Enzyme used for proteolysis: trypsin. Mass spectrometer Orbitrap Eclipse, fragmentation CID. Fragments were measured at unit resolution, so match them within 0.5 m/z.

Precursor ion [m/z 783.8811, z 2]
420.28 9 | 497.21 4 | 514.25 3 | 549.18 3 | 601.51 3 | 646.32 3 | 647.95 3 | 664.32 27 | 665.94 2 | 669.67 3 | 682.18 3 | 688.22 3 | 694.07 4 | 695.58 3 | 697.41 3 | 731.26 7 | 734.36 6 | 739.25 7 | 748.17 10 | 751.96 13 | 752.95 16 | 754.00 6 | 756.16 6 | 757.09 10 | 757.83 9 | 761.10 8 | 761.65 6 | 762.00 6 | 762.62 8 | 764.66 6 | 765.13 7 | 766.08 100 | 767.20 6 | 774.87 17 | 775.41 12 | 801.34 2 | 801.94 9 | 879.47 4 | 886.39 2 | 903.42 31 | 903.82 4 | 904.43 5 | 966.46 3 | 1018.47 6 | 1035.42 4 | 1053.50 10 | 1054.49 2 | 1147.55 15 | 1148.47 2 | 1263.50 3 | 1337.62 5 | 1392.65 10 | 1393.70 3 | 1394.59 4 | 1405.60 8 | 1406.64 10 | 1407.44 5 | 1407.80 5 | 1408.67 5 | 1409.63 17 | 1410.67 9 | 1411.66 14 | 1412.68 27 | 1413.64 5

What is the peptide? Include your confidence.
  [TMTpro]-DEDNTSSPIER: confident, 99%

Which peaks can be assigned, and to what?
420.28	b1
497.21	y4-NH3
514.25	y4
549.18	b2
646.32	b3-H2O
664.32	b3
774.87	precursor-H2O++
879.47	b5
886.39	y8-NH3
903.42	y8
966.46	b6
1018.47	y9
1035.42	b7-H2O
1053.50	b7
1054.49	b7 iso1
1147.55	y10
1148.47	y10 iso1
1263.50	b9
1392.65	b10
1393.70	b10 iso1

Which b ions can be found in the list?
b1, b2, b3, b5, b6, b7, b9 and b10.

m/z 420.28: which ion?
Peak m/z 420.28 -> b1: the first residue (D), charge 1+.